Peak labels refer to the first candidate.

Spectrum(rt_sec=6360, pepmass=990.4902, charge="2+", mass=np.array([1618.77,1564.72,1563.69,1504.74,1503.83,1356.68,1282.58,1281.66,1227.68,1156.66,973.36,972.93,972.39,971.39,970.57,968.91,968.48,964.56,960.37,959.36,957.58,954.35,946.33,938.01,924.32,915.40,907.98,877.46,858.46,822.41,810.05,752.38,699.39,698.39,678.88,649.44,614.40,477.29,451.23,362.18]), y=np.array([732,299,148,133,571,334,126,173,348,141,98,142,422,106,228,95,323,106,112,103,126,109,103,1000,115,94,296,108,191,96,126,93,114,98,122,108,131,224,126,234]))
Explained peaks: 362.18 y3 | 477.29 y4 | 877.46 y8-H2O | 970.57 b6 | 971.39 b6 isotope | 1156.66 b8 | 1227.68 b9 | 1356.68 b10 | 1503.83 b11 | 1504.74 b11 isotope | 1618.77 b12
Best match: (+304.21)-QGGFLYDAAEFDPVF
Confidence: 90%
Not ruled out: none
Molecular formula: C88[13C]7H131N17[15N]2O27
Monoisotopic mass: 1978.9637 Da
Mass error: +1.1 ppm
Intensity explained: 38%
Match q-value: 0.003
Observed mass: 1978.966 Da
Order not fixed by the main ion series: Q1-Y6, D7-A8, P13-F15

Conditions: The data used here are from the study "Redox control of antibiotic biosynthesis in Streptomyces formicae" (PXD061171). The material is from Streptomyces formicae. Experimental condition: material: whole-cell biomass; medium: SFM agar; time: 5 days growth. The proteins underwent trypsin digestion. Instrument: Orbitrap Eclipse; fragmentation: CID. Fragment tolerance: 0.5 m/z.